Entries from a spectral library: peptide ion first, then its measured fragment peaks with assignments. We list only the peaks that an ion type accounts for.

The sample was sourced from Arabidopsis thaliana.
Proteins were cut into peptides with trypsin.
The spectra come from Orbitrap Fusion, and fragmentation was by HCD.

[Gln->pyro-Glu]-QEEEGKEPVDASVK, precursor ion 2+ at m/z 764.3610
```
(1124.482 20.4) (b10);
(972.541 17.4) (y9);
(844.444 53.7) (y8);
(813.327 47.3) (b7);
(795.313 22.9) (b7-H2O);
(755.352 15.8) (prec-H2O++);
(715.398 100.0) (y7);
(519.276 20.7) (y5);
(515.278 21.1) (y10++);
(404.251 45.0) (y4);
(370.124 14.9) (b3);
(333.213 12.4) (y3);
(259.092 14.9) (int EE);
(241.083 17.5) (b2);
(186.123 22.8) (int GK);
(147.113 25.9) (y1);
(129.102 53.7) (y1-H2O)
```
Est. probability: 99%